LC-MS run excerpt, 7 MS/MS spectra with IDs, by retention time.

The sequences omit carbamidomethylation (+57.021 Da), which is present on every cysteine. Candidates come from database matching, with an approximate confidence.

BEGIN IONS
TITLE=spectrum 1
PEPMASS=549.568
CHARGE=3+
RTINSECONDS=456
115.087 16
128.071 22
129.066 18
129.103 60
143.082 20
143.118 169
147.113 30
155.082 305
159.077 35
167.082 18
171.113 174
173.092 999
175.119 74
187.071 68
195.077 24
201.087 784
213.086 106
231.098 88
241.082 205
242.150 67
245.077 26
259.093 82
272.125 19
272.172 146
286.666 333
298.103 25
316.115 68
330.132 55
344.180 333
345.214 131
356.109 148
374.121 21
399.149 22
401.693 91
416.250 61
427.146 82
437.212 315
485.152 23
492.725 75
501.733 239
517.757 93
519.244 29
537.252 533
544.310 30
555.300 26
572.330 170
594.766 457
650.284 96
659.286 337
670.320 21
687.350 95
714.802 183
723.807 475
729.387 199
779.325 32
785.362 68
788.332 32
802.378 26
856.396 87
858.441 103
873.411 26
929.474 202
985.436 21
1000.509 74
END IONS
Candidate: AEEEDAEADDSGRPR 0.90
PTMs: none
Elemental formula: C63H99N21O31
Calculated mass: 1645.6816 Da
Explained peaks: 159.077 = int(DA-CO), 173.092 = a2, 175.119 = y1, 187.071 = int(DA), 201.087 = b2, 231.098 = int(EE-CO), 241.082 = int(EE-H2O), 245.077 = int(ED), 259.093 = int(EE), 272.125 = int(AEA), 272.172 = y2, 286.666 = y5++, 298.103 = int(EDA-H2O), 316.115 = int(EDA), 330.132 = b3, 344.180 = y6++, 356.109 = int(EED-H2O), 374.121 = int(EED), 401.693 = y7++, 437.212 = y8++, 492.725 = y9-H2O++, 501.733 = y9++, 537.252 = y10++, 555.300 = y5-NH3, 572.330 = y5, 594.766 = y11++, 650.284 = y12-H2O++, 659.286 = y12++, 670.320 = y6-NH3, 687.350 = y6, 714.802 = y13-H2O++, 723.807 = y13++, 779.325 = y14-H2O++, 788.332 = y14++, 802.378 = y7, 856.396 = y8-NH3, 873.411 = y8, 985.436 = y9-NH3

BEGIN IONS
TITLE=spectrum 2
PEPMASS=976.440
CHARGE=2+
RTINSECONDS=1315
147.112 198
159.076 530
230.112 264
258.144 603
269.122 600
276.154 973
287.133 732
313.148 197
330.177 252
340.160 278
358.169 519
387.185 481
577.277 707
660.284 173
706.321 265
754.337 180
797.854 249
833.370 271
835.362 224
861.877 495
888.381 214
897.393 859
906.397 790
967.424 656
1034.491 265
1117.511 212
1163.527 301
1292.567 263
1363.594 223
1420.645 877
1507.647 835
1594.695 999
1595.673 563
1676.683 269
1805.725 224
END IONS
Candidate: SAAGASSGAEEKAEETAEEK 0.99
PTMs: none
Elemental formula: C77H126N22O37
Calculated mass: 1950.8654 Da
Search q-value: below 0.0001
Protein match: Translation initiation factor IF-3 (infC, Q1DES4)
Organism: Myxococcus xanthus
Explained peaks: 147.112 = y1, 159.076 = b2, 230.112 = b3, 258.144 = y2-H2O, 269.122 = b4-H2O, 276.154 = y2, 287.133 = b4, 330.177 = a5, 340.160 = b5-H2O, 358.169 = b5, 387.185 = y3-H2O, 577.277 = y5, 660.284 = b9, 706.321 = y6, 754.337 = y14++, 797.854 = y15++, 833.370 = y16++, 835.362 = y7, 861.877 = y17++, 888.381 = y8-H2O, 897.393 = y18++, 906.397 = y8, 967.424 = precursor-H2O++, 1034.491 = y9, 1117.511 = b13, 1163.527 = y10, 1292.567 = y11, 1363.594 = y12, 1420.645 = y13, 1507.647 = y14, 1594.695 = y15, 1805.725 = b19

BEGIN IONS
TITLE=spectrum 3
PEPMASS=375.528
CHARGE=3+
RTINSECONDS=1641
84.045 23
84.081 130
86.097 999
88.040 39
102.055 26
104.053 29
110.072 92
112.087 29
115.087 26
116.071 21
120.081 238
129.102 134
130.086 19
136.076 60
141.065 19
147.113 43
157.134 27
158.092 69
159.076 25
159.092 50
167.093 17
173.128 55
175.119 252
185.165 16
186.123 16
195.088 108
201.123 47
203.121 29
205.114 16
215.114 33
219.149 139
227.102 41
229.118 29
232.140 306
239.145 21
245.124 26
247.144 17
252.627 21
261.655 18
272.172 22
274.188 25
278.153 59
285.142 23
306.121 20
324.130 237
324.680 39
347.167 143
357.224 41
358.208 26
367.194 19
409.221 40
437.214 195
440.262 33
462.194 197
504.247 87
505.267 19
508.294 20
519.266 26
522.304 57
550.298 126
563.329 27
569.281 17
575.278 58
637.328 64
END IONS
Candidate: GHEILLDDGR 0.99
PTMs: none
Elemental formula: C47H77N15O17
Calculated mass: 1123.5622 Da
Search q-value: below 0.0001
Explained peaks: 84.045 = immonium E-H2O, 86.097 = immonium L/I, 88.040 = immonium D, 102.055 = immonium E, 110.072 = immonium H, 112.087 = immonium R-NH3, 158.092 = y1-NH3, 167.093 = a2, 175.119 = y1, 195.088 = b2, 201.123 = int(LD-CO), 215.114 = y2-NH3, 229.118 = int(LD), 232.140 = y2, 306.121 = b3-H2O, 324.130 = b3, 347.167 = y3, 409.221 = a4, 437.214 = b4, 462.194 = y4, 522.304 = a5, 550.298 = b5, 575.278 = y5

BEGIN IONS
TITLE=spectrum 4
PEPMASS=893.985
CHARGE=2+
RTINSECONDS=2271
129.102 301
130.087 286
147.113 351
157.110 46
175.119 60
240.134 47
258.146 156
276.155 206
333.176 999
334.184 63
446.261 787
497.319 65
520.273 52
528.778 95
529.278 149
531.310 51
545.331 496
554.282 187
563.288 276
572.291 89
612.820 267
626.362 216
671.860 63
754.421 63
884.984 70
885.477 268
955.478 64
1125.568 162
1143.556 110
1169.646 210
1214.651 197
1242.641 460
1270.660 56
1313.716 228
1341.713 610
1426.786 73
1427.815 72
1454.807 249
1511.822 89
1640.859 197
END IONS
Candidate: RLQVEQSNTSVVLGEK 0.99
PTMs: none
Elemental formula: C75H131N23O27
Calculated mass: 1785.9585 Da
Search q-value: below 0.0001
Protein match: Maltokinase (MXAN_3683, Q1D653)
Organism: Myxococcus xanthus
Explained peaks: 129.102 = y1-H2O, 130.087 = y1-NH3, 147.113 = y1, 258.146 = y2-H2O, 276.155 = y2, 333.176 = y3, 446.261 = y4, 497.319 = b4, 528.778 = b9++, 545.331 = y5, 563.288 = b10-H2O++, 572.291 = b10++, 612.820 = b11-H2O++, 626.362 = b5, 754.421 = b6, 884.984 = precursor-H2O++, 885.477 = precursor-NH3++, 1125.568 = b10-H2O, 1214.651 = a11, 1242.641 = b11, 1313.716 = a12, 1341.713 = b12, 1454.807 = b13, 1511.822 = b14, 1640.859 = b15

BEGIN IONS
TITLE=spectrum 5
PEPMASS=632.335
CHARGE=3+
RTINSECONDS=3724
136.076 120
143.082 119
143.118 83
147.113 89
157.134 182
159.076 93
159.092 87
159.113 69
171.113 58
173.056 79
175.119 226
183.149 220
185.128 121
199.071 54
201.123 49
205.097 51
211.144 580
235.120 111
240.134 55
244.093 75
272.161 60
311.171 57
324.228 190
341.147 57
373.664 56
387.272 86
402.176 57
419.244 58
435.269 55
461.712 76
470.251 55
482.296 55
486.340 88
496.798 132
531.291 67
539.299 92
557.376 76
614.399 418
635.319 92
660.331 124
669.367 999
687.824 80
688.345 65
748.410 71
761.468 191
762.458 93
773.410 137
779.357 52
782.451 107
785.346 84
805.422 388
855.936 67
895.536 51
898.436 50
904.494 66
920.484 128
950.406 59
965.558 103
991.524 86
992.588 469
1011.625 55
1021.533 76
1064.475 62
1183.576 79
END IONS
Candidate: LAPHTHGTDGFFGAVLVR 0.99
PTMs: none
Elemental formula: C87H131N25O23
Calculated mass: 1893.9850 Da
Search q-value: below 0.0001
Protein match: Methyltransferase, RsmB/NOP family (MXAN_2578, Q1D976)
Organism: Myxococcus xanthus
Explained peaks: 157.134 = a2, 175.119 = y1, 185.128 = b2, 387.272 = y3, 419.244 = b4, 486.340 = y4, 557.376 = y5, 614.399 = y6, 761.468 = y7, 855.936 = y16++, 965.558 = y9
Looks chimeric with: DGATFLELEGGR, 2+, precursor 632.81. Ions: 173.056 = b2, 244.093 = b3, 531.291 = y5, 660.331 = y6, 920.484 = y8, 1021.533 = y9

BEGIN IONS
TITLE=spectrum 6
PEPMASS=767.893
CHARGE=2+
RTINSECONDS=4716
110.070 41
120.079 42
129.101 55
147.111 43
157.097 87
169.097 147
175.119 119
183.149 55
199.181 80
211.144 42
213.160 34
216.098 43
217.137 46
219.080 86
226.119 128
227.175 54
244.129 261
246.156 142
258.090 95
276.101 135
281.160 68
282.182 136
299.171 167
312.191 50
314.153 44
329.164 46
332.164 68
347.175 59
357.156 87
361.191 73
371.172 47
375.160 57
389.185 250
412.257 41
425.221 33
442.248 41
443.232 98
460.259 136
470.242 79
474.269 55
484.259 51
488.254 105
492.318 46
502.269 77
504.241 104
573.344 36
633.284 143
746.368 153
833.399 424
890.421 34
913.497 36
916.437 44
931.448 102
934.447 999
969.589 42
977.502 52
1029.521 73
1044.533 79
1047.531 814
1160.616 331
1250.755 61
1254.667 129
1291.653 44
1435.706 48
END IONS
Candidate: VGSMLLTSLEEEAR 0.99
PTMs: none
Elemental formula: C64H111N17O24S
Calculated mass: 1533.7709 Da
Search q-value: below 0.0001
Protein match: Acetyltransferase, GNAT family (MXAN_3054, Q1D7W1)
Organism: Myxococcus xanthus
Explained peaks: 129.101 = a2, 157.097 = b2, 175.119 = y1, 199.181 = int(LL-CO), 219.080 = int(SM), 226.119 = b3-H2O, 227.175 = int(LL), 244.129 = b3, 246.156 = y2, 258.090 = int(GSM-H2O), 276.101 = int(GSM), 314.153 = int(SML-H2O), 332.164 = int(SML), 357.156 = b4-H2O, 389.185 = int(GSML), 460.259 = a5, 470.242 = b5-H2O, 488.254 = b5, 504.241 = y4, 633.284 = y5, 746.368 = y6, 833.399 = y7, 916.437 = y8-H2O, 934.447 = y8, 1029.521 = y9-H2O, 1047.531 = y9, 1160.616 = y10, 1291.653 = y11, 1435.706 = y13

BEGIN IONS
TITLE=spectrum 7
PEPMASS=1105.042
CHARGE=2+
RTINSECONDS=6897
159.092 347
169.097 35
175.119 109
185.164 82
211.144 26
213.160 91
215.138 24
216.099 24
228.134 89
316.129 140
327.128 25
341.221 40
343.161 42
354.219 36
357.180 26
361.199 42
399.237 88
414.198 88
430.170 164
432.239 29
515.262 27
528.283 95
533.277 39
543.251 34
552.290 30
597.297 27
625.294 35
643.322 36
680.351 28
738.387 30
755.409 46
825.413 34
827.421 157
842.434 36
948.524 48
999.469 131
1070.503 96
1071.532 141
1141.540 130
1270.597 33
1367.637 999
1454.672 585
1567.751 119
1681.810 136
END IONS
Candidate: LVWENLSPEAAGDFFTAWR 0.99
PTMs: none
Elemental formula: C104H145N25O29
Calculated mass: 2208.0640 Da
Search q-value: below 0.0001
Protein match: Uncharacterized protein (MXAN_7233, Q1CW77)
Organism: Myxococcus xanthus
Explained peaks: 159.092 = immonium W, 175.119 = y1, 185.164 = a2, 213.160 = b2, 228.134 = int(NL), 316.129 = int(WE), 357.180 = int(ENL), 361.199 = y2, 399.237 = b3, 430.170 = int(WEN), 432.239 = y3, 528.283 = b4, 533.277 = y4, 625.294 = b5-NH3, 680.351 = y5, 738.387 = b6-NH3, 755.409 = b6, 825.413 = b7-NH3, 827.421 = y6, 842.434 = b7, 999.469 = y8, 1070.503 = y9, 1141.540 = y10, 1270.597 = y11, 1367.637 = y12, 1454.672 = y13, 1567.751 = y14, 1681.810 = y15

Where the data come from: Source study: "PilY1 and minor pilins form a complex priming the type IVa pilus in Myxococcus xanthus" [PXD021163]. Sample species: Myxococcus xanthus DK 1622. Proteolytic enzyme: trypsin. The instrument used was Q Exactive.